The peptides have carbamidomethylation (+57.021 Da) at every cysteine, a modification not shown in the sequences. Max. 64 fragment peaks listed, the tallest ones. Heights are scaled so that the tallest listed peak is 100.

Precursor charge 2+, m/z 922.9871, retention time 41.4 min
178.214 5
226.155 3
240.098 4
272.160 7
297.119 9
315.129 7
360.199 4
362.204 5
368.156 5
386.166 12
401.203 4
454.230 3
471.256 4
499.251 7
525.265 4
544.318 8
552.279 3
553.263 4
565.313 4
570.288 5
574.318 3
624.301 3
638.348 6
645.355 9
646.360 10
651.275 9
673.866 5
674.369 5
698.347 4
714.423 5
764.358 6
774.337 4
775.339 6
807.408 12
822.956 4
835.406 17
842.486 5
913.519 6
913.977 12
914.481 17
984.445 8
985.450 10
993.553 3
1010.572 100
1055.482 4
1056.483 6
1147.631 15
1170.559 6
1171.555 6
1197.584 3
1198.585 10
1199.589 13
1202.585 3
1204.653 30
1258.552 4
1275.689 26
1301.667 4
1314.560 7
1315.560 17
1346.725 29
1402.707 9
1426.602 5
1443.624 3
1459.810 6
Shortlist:
* EANALAAGHPAQAVAINAR [secure]
Mods: none
Molecular formula: C78H129N27O25
Calculated monoisotopic mass: 1843.9653 Da
Intensity explained: 67%
Bond coverage: 14 of 18
Observed mass: 1843.960 Da
Residues the ladder does not order: E1-A2, A15-I16, N17-R19
Peaks accounted for: 360.20 = y3, 544.32 = y5, 714.42 = y7, 842.49 = y8, 913.52 = y9, 1010.57 = y10, 1147.63 = y11, 574.32 = y11++, 1204.65 = y12, 1275.69 = y13, 638.35 = y13++, 1346.73 = y14, 673.87 = y14++, 1459.81 = y15, 822.96 = y17++, 315.13 = b3, 386.17 = b4, 499.25 = b5, 570.29 = b6, 698.35 = b8, 835.41 = b9, 1202.59 = b13, 1301.67 = b14, 993.55 = y10-NH3, 297.12 = b3-H2O, 368.16 = b4-H2O, 552.28 = b6-H2O, 553.26 = b6-NH3, 624.30 = b7-NH3, 471.26 = a5, 807.41 = a9, 913.98 = precursor-H2O++, 914.48 = precursor-NH3++, 674.37 = y14++ iso1

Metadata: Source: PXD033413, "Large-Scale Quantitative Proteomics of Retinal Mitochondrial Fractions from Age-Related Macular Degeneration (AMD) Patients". Source organism: Homo sapiens. Recorded for this sample: material: retinal pigment epithelium, organelle-enriched fraction; clinical group: no AMD (Minnesota Grading System stage 1). Digestion was done with trypsin. Measurements were performed with Orbitrap Fusion Lumos as the instrument.